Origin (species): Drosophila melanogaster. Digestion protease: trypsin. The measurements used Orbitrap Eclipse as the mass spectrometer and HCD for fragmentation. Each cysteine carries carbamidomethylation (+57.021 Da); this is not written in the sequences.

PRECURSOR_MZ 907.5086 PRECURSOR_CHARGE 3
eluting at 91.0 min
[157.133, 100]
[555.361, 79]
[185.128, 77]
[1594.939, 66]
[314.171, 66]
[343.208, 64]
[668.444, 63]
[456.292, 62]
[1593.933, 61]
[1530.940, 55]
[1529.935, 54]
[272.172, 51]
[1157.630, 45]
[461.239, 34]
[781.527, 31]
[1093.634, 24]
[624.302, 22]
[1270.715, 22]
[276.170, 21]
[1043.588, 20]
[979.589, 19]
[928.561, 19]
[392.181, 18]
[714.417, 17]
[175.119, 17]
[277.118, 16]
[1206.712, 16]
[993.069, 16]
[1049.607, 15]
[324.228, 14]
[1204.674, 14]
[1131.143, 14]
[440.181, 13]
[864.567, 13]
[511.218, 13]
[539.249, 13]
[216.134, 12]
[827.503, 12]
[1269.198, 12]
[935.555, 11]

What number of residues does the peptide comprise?
It has 23 residues.

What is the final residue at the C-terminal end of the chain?
It is arginine (R).

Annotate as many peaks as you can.
157.133: a2, 175.119: y1, 185.128: b2, 272.172: y2, 276.170: internal FK, 277.118: internal EF, 314.171: b3, 324.228: internal PLL, 343.208: y3, 392.181: internal YLD, 440.181: internal EFY, 456.292: y4, 461.239: b4, 539.249: internal FYLD, 555.361: y5, 624.302: b5, 668.444: y6, 781.527: y7, 864.567: y8-64, 928.561: y8, 979.589: y9-64, 1043.588: y9, 1093.634: y10-64, 1157.630: y10, 1206.712: y11-64, 1270.715: y11, 1529.935: y14-64, 1530.940: y14-64 iso1, 1593.933: y14, 1594.939: y14 iso1

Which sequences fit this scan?
- AIEFYLDFKPLLLNDM[+15.9949]LLVLAPR (confidence 99%)

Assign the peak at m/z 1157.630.
For m/z 1157.630, the assignment is y10: the last 10 residues (NDMLLVLAPR), charge 1+.

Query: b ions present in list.
b2, b3, b4 and b5.

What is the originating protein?
Clathrin heavy chain (Chc, P29742), residues 1408 to 1430.